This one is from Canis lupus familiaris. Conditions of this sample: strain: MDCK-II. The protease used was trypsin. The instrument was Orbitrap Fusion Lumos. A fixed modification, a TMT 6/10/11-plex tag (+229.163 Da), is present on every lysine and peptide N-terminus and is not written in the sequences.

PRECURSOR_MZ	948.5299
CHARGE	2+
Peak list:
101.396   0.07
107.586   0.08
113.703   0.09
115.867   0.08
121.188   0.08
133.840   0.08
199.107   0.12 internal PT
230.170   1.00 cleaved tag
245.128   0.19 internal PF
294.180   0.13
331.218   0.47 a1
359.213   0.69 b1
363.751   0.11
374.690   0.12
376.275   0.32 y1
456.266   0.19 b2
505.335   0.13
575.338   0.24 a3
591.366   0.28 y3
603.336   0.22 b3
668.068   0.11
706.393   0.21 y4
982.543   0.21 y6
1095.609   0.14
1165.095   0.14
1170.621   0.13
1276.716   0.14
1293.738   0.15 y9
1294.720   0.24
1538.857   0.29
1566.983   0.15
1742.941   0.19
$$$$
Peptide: EPFPTIYIDSQK
Chance of being right: 0.99
Molecular formula: C83[13C]8H140N16[15N]2O25 | Theoretical neutral mass: 1895.0446 Da | Precursor error: +0.3 ppm | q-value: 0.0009 | Residues whose order the peaks leave open: P4-I6, Y7-I8, S10-Q11